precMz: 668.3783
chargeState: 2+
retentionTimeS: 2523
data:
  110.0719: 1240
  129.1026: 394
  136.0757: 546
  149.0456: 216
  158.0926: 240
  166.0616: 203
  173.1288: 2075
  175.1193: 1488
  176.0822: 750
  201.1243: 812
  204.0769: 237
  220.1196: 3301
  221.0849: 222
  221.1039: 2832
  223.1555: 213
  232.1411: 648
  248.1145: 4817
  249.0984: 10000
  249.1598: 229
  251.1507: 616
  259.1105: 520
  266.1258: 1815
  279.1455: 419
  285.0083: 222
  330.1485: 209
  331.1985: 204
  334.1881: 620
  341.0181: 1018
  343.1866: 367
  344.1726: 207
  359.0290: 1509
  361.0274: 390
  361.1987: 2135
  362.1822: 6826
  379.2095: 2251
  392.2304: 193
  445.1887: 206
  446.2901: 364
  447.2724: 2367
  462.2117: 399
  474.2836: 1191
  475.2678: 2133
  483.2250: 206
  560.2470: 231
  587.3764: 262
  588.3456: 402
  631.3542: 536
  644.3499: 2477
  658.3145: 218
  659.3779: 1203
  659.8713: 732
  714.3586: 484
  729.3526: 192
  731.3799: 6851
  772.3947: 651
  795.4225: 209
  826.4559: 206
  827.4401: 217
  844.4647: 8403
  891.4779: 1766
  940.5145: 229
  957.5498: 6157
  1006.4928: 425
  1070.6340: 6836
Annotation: 110.0719 (H immonium), 158.0926 (y1-NH3+), 173.1288 (internal-LS-CO), 175.1193 (y1+), 201.1243 (internal-LS), 223.1555 (internal-HL-CO), 232.1411 (y2+), 248.1145 (b2-H2O+), 249.0984 (b2-NH3+), 251.1507 (internal-HL), 266.1258 (b2+), 361.1987 (b3-H2O+), 362.1822 (b3-NH3+), 379.2095 (b3+), 474.2836 (b4-H2O+), 475.2678 (b4-NH3+), 588.3456 (b5-NH3+), 644.3499 (y6+), 659.3779 (p-H2O++), 659.8713 (p-NH3++), 714.3586 (y7-NH3+), 731.3799 (y7+), 826.4559 (y8-H2O+), 827.4401 (y8-NH3+), 844.4647 (y8+), 940.5145 (y9-NH3+), 957.5498 (y9+), 1070.6340 (y10+)
Peptide candidates:
- QHLILSGNQLGR, probability 99%
PTMs: none; Molecular formula: C57H98N20O17; Precursor error: +0.1 ppm; Explained intensity: 76%; Bonds covered: 7 of 11; Organism: Homo sapiens; Neutral mass: 1334.742 Da; Order taken from the database: Q1-H2, G7-L10

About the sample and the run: Sample: Homo sapiens. Ion dissociation was performed by HCD.